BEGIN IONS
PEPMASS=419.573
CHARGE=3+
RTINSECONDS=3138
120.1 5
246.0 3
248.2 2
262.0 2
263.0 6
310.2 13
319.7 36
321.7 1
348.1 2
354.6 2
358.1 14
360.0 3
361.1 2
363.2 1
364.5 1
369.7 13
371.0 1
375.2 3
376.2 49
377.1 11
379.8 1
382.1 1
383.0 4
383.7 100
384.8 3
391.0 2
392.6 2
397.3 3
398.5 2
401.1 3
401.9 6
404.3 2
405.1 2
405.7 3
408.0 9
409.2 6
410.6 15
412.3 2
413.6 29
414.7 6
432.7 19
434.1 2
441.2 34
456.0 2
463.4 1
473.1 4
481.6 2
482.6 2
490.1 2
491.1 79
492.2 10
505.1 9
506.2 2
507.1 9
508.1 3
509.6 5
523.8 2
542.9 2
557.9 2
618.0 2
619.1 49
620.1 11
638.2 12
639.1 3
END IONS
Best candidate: (+229.16)-GAFNFDK(+229.16)
Estimated probability: 98%
Mods: a TMT 6/10/11-plex tag on the N-terminus and a TMT 6/10/11-plex tag on K7
Elemental formula: C53[13C]8H91N11[15N]2O15
Share of listed intensity explained: 74%
Bond coverage: 5 of 6
Protein match: Dipeptidyl peptidase 3 (Dpp3, Q99KK7)
Position in protein: 467-473
Measured neutral mass: 1255.697 Da
Identified fragments: 376.2 is y1; 491.1 is y2; 246.0 is y2^2+; 638.2 is y3; 319.7 is y3^2+; 358.1 is b2; 505.1 is b3; 619.1 is b4; 310.2 is b4^2+; 383.7 is b5^2+; 441.2 is b6^2+; 473.1 is y2-H2O; 413.6 is p-H2O^3+; 120.1 is F immonium; 377.1 is y1 iso1; 492.2 is y2 iso1; 506.2 is b3 iso1; 620.1 is b4 iso1; 639.1 is y3 iso1

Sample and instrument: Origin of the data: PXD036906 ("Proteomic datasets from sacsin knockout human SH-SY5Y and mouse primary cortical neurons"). The specimen is from Mus musculus. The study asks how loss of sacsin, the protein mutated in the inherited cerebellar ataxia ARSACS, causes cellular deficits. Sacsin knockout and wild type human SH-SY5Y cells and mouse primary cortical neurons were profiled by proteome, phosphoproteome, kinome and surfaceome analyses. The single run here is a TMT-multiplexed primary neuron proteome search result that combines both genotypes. Peptides were generated by digestion with trypsin. The fragments were produced by CID. MS2 resolution: low (0.5 m/z tolerance).